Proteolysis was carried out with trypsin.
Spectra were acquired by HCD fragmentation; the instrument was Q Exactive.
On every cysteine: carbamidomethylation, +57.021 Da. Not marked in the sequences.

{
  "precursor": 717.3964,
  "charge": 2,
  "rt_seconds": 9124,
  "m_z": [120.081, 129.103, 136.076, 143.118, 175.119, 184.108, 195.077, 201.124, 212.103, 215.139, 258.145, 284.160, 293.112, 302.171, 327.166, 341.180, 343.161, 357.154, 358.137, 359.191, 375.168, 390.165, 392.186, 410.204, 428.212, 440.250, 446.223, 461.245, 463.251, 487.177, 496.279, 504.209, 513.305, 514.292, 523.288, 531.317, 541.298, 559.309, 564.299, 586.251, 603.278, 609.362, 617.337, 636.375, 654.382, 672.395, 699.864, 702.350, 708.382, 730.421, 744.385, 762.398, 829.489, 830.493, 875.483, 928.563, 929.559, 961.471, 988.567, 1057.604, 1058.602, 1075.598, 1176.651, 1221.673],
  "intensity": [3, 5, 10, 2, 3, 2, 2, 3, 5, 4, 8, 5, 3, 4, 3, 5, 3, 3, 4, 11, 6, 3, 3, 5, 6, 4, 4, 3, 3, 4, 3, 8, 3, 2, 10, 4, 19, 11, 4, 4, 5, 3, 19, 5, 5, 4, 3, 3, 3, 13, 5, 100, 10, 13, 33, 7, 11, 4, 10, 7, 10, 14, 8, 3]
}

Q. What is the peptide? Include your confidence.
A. SGLTSLIPTTTGSAK (99%)

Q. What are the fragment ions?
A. y1-H2O at 129.103; y2-NH3 at 201.124; int LT at 215.139; b3 at 258.145; int LTS-H2O at 284.160; int LTS at 302.171; b4-H2O at 341.180; b4 at 359.191; b5-H2O at 428.212; b5 at 446.223; y5 at 463.251; a6 at 531.317; b6-H2O at 541.298; b6 at 559.309; y6 at 564.299; b7-H2O at 654.382; b7 at 672.395; y8-H2O at 744.385; y8 at 762.398; y9 at 875.483; y10 at 988.567; y11 at 1075.598; y12 at 1176.651

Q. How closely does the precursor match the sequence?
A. From the calculated m/z, 717.3959, an error of +0.6 ppm follows.